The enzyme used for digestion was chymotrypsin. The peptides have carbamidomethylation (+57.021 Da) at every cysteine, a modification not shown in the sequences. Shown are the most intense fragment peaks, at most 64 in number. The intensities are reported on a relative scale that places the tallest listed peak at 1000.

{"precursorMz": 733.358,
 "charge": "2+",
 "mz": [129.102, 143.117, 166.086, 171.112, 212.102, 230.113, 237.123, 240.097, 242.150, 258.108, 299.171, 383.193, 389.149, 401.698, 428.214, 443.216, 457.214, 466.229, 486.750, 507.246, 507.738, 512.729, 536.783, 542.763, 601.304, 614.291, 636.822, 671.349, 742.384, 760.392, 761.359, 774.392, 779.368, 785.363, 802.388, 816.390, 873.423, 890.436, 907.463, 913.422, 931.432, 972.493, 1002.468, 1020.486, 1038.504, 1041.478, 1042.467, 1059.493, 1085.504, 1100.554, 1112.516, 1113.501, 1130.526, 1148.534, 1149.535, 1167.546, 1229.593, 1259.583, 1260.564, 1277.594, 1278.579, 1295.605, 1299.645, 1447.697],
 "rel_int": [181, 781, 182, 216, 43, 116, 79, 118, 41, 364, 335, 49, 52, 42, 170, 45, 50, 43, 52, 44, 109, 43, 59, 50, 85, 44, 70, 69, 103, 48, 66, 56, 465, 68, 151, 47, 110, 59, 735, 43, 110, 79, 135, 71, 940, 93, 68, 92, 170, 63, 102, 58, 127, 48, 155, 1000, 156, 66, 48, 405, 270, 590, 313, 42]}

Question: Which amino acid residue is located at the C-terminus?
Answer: It is phenylalanine (F).

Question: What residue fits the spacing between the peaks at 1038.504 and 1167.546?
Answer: Delta = 129.042; match: glutamate (E) (residue mass 129.043).

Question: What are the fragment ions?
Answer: y1 (166.09), y2 (237.12), y6 (779.37), y7 (907.46), y8 (1038.50), y9 (1167.55), y10 (1295.61), b2 (171.11), b3 (299.17), b4 (428.21), b7 (816.39), b8 (972.49), b8^2 (486.75), b9 (1100.55), b10 (1229.59), y6-H2O (761.36), y7-NH3 (890.44), y8-H2O (1020.49), y9-H2O (1149.54), y10-H2O (1277.59), y10-NH3 (1278.58), a2 (143.12), internal QE-CO (230.11), internal QE-H2O (240.10), internal IQ (242.15), internal QE (258.11), internal QEM (389.15)

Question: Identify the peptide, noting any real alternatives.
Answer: GIQEMKERQEAF - very high